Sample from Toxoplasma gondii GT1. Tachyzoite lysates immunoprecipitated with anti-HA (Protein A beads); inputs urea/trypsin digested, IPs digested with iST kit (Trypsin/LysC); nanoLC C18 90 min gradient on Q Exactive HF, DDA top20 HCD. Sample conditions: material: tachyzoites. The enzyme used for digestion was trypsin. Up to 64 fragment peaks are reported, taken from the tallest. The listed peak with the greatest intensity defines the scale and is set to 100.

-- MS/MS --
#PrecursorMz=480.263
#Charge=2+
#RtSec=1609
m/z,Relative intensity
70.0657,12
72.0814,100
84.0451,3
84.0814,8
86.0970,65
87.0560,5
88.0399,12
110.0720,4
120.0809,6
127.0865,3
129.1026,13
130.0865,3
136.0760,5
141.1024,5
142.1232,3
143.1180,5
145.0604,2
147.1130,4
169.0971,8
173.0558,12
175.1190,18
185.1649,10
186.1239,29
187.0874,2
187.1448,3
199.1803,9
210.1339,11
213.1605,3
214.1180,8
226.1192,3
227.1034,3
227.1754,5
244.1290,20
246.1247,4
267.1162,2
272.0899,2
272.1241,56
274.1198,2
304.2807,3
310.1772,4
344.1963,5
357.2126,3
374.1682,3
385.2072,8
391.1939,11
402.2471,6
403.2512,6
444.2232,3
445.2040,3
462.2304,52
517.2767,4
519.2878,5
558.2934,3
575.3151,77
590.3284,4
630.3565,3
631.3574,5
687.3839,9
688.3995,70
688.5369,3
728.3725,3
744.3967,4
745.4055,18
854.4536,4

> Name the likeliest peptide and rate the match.
1) DGVILASER	very high

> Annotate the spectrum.
72.0814: imm. V
575.3151: y5+
688.3995: y6+
86.0970: imm. L/I
272.1241: b3+
462.2304: y4+
244.1290: a3+
175.1190: y1+
88.0399: a1+
173.0558: b2+
391.1939: y3+
185.1649: internal VI-CO
199.1803: internal IL-CO
385.2072: b4+
227.1754: internal IL
84.0451: imm. E-H2O
558.2934: y5-NH3+
445.2040: y4-NH3+
444.2232: y4-H2O+
374.1682: y3-NH3+
213.1605: internal VI
357.2126: a4+
145.0604: a2+

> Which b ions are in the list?
b2, b3 and b4.

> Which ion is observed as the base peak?
For m/z 72.0814, the assignment is imm. V: the immonium ion of valine.

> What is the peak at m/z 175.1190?
m/z 175.1190 = y1+; the last residue (R), charge 1+.